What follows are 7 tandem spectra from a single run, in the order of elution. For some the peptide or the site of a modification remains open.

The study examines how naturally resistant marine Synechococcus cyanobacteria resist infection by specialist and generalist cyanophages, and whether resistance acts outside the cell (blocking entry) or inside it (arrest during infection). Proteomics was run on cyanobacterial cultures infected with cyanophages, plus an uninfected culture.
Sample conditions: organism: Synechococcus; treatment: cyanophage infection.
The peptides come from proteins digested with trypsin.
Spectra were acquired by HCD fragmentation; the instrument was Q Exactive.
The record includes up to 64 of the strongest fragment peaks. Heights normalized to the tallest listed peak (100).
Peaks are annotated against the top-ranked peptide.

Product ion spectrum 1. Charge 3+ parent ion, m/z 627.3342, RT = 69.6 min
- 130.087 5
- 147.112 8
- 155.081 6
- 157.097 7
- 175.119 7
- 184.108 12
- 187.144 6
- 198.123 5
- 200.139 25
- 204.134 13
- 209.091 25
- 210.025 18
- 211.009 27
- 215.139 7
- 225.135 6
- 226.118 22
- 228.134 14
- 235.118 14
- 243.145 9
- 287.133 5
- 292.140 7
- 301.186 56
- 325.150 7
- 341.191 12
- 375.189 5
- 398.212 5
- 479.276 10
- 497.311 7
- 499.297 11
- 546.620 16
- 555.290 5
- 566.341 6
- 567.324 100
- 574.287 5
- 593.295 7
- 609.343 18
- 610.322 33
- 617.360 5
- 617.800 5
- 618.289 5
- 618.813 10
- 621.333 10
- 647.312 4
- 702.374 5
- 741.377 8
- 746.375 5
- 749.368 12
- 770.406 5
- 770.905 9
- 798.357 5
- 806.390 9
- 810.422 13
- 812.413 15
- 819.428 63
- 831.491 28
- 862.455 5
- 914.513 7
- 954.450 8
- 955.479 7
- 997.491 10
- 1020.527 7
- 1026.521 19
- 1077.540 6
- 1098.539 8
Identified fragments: y_1 +K = 147.112, y_2 +G = 204.134, y_3 +H = 341.191, y_5 +VD = 555.290, y_6 +H(+57.02) = 749.368, y_6²⁺ = 375.189, y_7 +G = 806.390, y_9 +TI = 1020.527, y_10 +G = 1077.540, y_13²⁺ +VNI = 702.374, y_14²⁺ +H = 770.905, y_15²⁺ +P = 819.428, y_15³⁺ = 546.620, b_2 +NK = 243.145, b_14²⁺ = 770.406, y_1-NH3 = 130.087, y_15-H2O²⁺ = 810.422, b_2-H2O = 225.135, b_2-NH3 = 226.118, parent-H2O³⁺ = 621.333
Rank 1: NKPHVNIGTIGH(+57.02)VDHGK (tentative); alternatively NKPH(+57.02)VNIGTIGHVDHGK (doubtful)
The site of the modification is ambiguous.

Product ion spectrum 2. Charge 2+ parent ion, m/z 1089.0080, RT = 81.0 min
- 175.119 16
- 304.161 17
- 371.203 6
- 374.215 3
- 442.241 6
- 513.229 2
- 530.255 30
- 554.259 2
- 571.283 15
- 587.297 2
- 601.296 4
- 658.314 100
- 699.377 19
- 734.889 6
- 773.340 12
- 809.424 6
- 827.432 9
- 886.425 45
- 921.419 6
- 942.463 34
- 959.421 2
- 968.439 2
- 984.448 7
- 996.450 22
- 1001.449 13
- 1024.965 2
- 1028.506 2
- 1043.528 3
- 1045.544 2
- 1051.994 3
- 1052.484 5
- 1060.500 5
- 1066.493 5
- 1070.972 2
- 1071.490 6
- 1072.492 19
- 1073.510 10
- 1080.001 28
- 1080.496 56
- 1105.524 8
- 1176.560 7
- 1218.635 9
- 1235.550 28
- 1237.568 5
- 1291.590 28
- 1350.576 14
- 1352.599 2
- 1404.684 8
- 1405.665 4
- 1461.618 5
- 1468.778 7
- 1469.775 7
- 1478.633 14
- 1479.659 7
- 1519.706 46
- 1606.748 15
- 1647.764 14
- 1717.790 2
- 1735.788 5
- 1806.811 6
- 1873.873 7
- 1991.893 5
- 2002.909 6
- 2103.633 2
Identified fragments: y_1 +R = 175.119, y_2 +E = 304.161, y_4 +PE = 530.255, y_5 +A = 601.296, y_6 +G = 658.314, y_7 +D = 773.340, y_8 +I = 886.425, y_9 +D = 1001.449, y_10 +A = 1072.492, y_11 +Y = 1235.550, y_12 +D = 1350.576, y_13 +Q = 1478.633, y_14 +K = 1606.748, y_15 +E = 1735.788, y_16 +A = 1806.811, y_18 +GQ = 1991.893, y_18²⁺ = 996.450, b_3 +(+57.02)-KGQ = 371.203, b_4 +A = 442.241, b_5 +E = 571.283, b_6 +K = 699.377, b_7 +Q = 827.432, b_8 +D = 942.463, b_9 +Y = 1105.524, b_10 +A = 1176.560, b_11 +D = 1291.590, b_12 +I = 1404.684, b_13 +D = 1519.706, b_15 +GA = 1647.764, b_17 +PE = 1873.873, b_18 +E = 2002.909, y_4-NH3 = 513.229, y_13-NH3 = 1461.618, y_17-NH3²⁺ = 959.421, b_5-NH3 = 554.259, b_7-H2O = 809.424, parent-H2O²⁺ = 1080.001, parent-NH3²⁺ = 1080.496
Rank 1: (+57.02)-KGQAEKQDYADIDGAPEER (leaning); alternatively K(+57.02)GQAEKQDYADIDGAPEER (doubtful)
The site of the modification is ambiguous.

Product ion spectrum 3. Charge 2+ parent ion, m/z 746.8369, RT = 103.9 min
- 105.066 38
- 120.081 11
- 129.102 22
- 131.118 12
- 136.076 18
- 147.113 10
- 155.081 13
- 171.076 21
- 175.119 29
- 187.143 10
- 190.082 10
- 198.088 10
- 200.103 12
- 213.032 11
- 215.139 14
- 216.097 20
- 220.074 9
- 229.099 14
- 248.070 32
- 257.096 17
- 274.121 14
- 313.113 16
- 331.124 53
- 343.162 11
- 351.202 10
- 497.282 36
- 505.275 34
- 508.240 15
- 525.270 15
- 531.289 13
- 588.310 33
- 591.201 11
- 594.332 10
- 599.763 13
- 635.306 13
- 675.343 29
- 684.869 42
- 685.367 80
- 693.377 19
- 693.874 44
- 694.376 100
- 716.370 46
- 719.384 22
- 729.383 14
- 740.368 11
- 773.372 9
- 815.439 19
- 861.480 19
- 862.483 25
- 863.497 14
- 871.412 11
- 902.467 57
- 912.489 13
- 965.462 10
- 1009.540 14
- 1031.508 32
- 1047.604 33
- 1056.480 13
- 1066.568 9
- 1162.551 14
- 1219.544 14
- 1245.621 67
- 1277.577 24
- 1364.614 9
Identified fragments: y_1 +R = 175.119, y_5 = 497.282, y_7 +NE = 740.368, y_8 +M = 871.412, y_10 +GQ = 1056.480, y_11 +Y = 1219.544, b_2 +LC(+57.02) = 274.121, Imm-Y = 136.076
Rank 1: LC(+57.02)YGQMNEPPGAR (fairly confident)
Modifications: carbamidomethylation on C2 | Monoisotopic mass: 1491.6599 Da | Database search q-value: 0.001

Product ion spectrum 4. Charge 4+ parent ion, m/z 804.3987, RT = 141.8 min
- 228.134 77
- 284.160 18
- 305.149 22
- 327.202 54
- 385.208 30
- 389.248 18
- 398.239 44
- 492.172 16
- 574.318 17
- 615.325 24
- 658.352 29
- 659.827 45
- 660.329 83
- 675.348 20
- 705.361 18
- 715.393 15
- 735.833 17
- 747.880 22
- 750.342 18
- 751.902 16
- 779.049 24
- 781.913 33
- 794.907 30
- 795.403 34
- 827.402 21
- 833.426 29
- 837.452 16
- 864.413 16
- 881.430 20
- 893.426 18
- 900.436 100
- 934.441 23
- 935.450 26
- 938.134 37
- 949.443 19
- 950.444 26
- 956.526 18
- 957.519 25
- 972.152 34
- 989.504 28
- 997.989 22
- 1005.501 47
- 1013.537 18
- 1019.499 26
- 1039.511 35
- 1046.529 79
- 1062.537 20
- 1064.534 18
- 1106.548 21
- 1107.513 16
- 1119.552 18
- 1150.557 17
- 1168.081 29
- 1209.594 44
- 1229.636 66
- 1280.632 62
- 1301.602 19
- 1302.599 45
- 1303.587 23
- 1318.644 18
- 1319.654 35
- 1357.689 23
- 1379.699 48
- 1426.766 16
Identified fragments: y_3 +LTR = 389.248, y_7 = 833.426, y_9 +GE = 1019.499, y_11 +PL = 1229.636, y_11²⁺ = 615.325, y_13 +GA = 1357.689, y_14²⁺ +H = 747.880, y_20²⁺ = 997.989, y_22²⁺ +N(+0.98)K = 1119.552, y_23²⁺ +P = 1168.081, y_23³⁺ = 779.049, y_26³⁺ +YGS = 881.430, y_27³⁺ +G = 900.436, y_28³⁺ +I = 938.134, y_30³⁺ +TT = 1005.501, b_3-H2O = 284.160, b_4-H2O = 385.208, b_20-NH3²⁺ = 949.443, AGV internal = 228.134
Rank 1: VTTTIGYGSPN(+0.98)KGDTAGVHGAPLGEDETVLTR (leaning)

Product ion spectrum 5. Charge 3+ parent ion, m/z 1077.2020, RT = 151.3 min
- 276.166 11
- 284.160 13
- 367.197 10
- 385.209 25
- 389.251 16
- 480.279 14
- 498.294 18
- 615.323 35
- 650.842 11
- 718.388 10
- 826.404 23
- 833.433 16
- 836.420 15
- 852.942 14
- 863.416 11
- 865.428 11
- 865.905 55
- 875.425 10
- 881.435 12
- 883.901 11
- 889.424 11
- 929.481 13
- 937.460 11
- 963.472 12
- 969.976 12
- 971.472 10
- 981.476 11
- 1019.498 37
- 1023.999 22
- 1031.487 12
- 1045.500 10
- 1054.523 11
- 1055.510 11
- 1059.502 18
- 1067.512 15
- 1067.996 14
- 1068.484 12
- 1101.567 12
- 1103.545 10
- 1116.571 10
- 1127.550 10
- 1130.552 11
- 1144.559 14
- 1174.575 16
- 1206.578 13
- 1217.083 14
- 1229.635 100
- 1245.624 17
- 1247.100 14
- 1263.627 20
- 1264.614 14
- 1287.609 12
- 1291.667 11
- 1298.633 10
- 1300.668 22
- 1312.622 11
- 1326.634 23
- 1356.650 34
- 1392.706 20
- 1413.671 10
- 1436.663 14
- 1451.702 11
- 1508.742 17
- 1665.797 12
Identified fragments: y_2 +TR = 276.166, y_3 +L = 389.251, y_7 = 833.433, y_9 +GE = 1019.498, y_11 +PL = 1229.635, y_11²⁺ = 615.323, y_12 +A = 1300.668, y_12²⁺ = 650.842, b_3-H2O = 284.160, b_4-H2O = 385.209, b_5-H2O = 498.294, b_27-NH3²⁺ = 1312.622
Rank 1: VTTTIGYGSP(+15.99)NKGDTAGVHGAPLGEDETVLTR (doubtful); alternatively VTTTIGYGSPNKGDTAGVH(+15.99)GAPLGEDETVLTR (doubtful)
The site of the modification is ambiguous.

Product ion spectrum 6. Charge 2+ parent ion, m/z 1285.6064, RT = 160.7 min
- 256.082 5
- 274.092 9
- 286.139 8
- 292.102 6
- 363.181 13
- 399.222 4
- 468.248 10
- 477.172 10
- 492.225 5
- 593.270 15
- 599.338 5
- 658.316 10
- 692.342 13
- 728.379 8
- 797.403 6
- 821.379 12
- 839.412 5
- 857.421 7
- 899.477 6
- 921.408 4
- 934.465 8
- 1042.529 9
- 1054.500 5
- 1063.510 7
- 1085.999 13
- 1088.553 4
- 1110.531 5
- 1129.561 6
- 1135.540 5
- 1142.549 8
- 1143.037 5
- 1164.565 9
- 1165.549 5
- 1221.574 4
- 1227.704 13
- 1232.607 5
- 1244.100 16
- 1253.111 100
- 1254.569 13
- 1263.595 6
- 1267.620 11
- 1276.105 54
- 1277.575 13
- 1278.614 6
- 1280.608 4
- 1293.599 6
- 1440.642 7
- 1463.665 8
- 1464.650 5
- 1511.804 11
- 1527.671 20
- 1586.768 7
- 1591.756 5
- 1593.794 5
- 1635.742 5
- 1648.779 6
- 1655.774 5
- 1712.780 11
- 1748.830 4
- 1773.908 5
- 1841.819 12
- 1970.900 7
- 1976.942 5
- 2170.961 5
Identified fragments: y_3 +GMR = 363.181, y_4 +E = 492.225, y_5 +T = 593.270, y_6 +V = 692.342, y_7 +E = 821.379, y_8 +L = 934.465, y_9 +E = 1063.510, y_10 +T = 1164.565, y_11 +E = 1293.599, y_12 +M(+15.99) = 1440.642, y_13 +S = 1527.671, y_14 +K = 1655.774, y_15 +G = 1712.780, y_16 +E = 1841.819, y_16²⁺ = 921.408, y_17 +E = 1970.900, y_19 +SL = 2170.961, y_19²⁺ = 1085.999, y_20²⁺ +I = 1142.549, b_3 +EGV = 286.139, b_4 +I = 399.222, b_6 +SL = 599.338, b_7 +E = 728.379, b_8 +E = 857.421, b_10 +GK = 1042.529, b_11 +S = 1129.561, b_15 = 1635.742, b_16 +L = 1748.830, b_18 +EV = 1976.942, y_13-CH4SO = 1463.665, y_14-CH4SO = 1591.756, y_15-CH4SO = 1648.779, y_20-CH4SO²⁺ = 1110.531, b_5-H2O = 468.248, b_8-H2O = 839.412, parent-CH4SO²⁺ = 1253.111, parent-H2O²⁺ = 1276.105
Rank 1: EGVISLEEGKSM(+15.99)ETELEVTEGMR at M+1 (confident)
Modifications: oxidation on M12 | Monoisotopic mass: 2568.1935 Da | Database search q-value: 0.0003

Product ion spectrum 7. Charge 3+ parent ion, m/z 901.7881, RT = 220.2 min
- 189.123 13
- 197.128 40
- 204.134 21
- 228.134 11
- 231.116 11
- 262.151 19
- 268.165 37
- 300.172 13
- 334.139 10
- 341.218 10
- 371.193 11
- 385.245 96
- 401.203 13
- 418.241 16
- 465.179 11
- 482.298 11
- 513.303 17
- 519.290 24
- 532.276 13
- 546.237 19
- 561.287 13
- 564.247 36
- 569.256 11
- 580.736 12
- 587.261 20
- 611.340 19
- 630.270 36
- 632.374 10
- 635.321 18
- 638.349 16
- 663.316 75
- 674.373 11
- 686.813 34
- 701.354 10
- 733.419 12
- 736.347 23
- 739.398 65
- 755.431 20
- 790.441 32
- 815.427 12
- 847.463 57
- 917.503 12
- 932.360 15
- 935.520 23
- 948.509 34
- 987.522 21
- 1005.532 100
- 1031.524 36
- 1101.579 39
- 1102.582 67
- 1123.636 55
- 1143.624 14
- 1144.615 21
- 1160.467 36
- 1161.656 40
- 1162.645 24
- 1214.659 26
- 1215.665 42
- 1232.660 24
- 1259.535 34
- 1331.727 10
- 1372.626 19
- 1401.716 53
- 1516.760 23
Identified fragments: y_2 +SR = 262.151, y_4 +GV = 418.241, y_5 +T = 519.290, y_6 +I = 632.374, y_7 +T = 733.419, y_8 +G = 790.441, y_9 +G = 847.463, y_10 +T = 948.509, y_11 +G = 1005.532, y_14 +AGV = 1232.660, y_15 +V = 1331.727, b_2 +IW = 300.172, b_8 = 932.360, b_10 +ID = 1160.467, b_11 +V = 1259.535, b_12 +L = 1372.626, y_11-H2O = 987.522, y_14-H2O = 1214.659, VAG internal = 228.134, LVAG internal = 341.218
Rank 1: IWNDC(+57.02)DGAIDVLVAGVGTGGTITGVSR (confident)
Modifications: carbamidomethylation on C5 | Monoisotopic mass: 2702.3334 Da | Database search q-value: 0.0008